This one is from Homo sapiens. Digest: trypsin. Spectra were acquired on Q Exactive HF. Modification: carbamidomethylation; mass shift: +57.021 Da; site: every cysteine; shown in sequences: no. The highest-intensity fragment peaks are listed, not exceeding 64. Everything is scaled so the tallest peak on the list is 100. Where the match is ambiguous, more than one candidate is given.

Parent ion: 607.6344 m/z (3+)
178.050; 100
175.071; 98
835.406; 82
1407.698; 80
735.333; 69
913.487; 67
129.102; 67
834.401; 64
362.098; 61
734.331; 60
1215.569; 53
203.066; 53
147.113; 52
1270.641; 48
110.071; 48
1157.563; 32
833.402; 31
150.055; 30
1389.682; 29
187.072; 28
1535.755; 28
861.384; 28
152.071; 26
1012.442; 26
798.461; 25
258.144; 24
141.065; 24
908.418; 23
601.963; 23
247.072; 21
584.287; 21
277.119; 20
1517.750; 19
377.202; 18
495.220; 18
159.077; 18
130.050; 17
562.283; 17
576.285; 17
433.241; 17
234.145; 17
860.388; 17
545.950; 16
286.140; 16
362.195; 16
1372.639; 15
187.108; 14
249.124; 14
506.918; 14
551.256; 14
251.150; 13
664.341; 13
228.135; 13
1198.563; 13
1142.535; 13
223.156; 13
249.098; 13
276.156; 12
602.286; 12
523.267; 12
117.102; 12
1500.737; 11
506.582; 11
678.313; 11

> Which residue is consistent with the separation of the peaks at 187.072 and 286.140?
Gap: 99.068 | Match: valine (V) | Residue mass: 99.068

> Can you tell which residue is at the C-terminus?
Lysine, i.e. K.

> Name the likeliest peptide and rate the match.
1. ADVQHLEDDRHKTEK (confidence 0.99)

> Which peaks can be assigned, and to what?
immonium H at 110.07; y1-H2O at 129.10; y1 at 147.11; a2 at 159.08; b2 at 187.07; a3 at 258.14; y2 at 276.16; b3 at 286.14; y3 at 377.20; internal HLED at 495.22; b5 at 551.26; precursor-NH3+++ at 601.96; b6 at 664.34; y6 at 798.46; b8 at 908.42; y7 at 913.49; y9 at 1157.56; y10 at 1270.64; y11-H2O at 1389.68; y11 at 1407.70; y12-H2O at 1517.75; y12 at 1535.76

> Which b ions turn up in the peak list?
b2, b3, b5, b6 and b8.

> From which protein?
Centrosomal protein of 55 kDa (CEP55, Q53EZ4), residues 289 to 303.